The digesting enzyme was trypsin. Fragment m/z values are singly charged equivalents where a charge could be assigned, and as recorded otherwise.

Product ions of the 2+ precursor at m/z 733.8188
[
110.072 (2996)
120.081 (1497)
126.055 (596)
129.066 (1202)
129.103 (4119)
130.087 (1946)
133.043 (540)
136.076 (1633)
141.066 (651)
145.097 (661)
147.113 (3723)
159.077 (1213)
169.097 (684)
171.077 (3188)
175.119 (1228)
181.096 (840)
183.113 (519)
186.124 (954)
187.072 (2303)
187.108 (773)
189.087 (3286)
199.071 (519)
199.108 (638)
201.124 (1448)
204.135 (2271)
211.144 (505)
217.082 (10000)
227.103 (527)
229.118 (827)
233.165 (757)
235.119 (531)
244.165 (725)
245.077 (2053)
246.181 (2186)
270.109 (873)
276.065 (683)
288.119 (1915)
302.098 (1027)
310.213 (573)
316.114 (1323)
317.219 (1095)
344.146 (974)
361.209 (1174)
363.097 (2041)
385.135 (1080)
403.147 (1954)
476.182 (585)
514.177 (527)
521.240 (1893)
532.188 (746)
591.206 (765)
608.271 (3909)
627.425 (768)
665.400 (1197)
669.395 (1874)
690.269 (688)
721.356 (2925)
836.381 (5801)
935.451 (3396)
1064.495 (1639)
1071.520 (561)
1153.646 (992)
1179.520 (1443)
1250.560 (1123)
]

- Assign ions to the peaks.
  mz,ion
147.11,y1 +K
246.18,y2 +V
361.21,y3 +D
521.24,y4 +C[+57.0215]
608.27,y5 +S
721.36,y6 +L
836.38,y7 +D
935.45,y8 +V
1064.50,y9 +E
1179.52,y10 +D
1250.56,y11 +A
217.08,b2 +TD
288.12,b3 +A
403.15,b4 +D
532.19,b5 +E
129.10,y1-H2O
130.09,y1-NH3
199.07,b2-H2O
270.11,b3-H2O
385.14,b4-H2O
514.18,b5-H2O
189.09,a2
159.08,int DA-CO
183.11,int LS-H2O
187.07,int DA
201.12,int LS
229.12,int EV
245.08,int DE
276.07,int C[+57.0215]D
302.10,int DAD
316.11,int ADE
344.15,int DEV
363.10,int SC[+57.0215]D
476.18,int DLSC[+57.0215]
133.04,imm. C(cam)

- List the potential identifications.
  {"TDADEVDLSC[+57.0215]DVK": "99%"}

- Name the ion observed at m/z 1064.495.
  The peak at m/z 1064.495 is y9: the last 9 residues (EVDLSCDVK), charge 1+.